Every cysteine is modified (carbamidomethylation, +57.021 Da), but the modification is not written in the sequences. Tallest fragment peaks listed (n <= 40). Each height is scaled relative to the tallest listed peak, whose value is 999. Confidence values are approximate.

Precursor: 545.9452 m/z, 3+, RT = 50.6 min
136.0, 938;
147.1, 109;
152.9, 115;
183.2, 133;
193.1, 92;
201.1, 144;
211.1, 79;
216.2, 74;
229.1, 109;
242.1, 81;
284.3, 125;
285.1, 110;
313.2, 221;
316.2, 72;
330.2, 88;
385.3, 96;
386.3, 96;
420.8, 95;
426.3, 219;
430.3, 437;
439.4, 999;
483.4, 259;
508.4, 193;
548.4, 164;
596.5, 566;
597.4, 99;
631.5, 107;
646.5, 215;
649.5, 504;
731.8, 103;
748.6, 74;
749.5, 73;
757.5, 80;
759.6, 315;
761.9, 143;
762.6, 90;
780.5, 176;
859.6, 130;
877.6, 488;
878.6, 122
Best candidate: IPSGAIGYPMTYTHK (0.99)
Elemental formula: C75H114N18O21S
Calculated mass: 1634.8127 Da
Error: +0.7 ppm
Matched intensity: 71%
Bond coverage: 11 of 14
Identified fragments: 136.0 imm(Y); 147.1 y1; 183.2 a2; 193.1 y3^2+ or b2-H2O; 211.1 b2; 284.3 y2; 316.2 y5-H2O^2+; 385.3 y3; 426.3 b5; 430.3 y7-H2O^2+; 439.4 y7^2+; 548.4 y4; 596.5 b7; 597.4 b7 isotope; 649.5 y5; 759.6 b8; 761.9 y14^2+; 780.5 y6; 877.6 y7; 878.6 y7 isotope

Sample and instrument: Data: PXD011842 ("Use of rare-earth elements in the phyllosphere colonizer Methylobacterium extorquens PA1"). The sample derives from Methylorubrum extorquens PA1. Experimental condition: strain: PA1; material: bacterial cells. Cleavage enzyme: trypsin. Mass spectrometer Orbitrap Fusion, fragmentation HCD. Fragment tolerance: 0.5 m/z.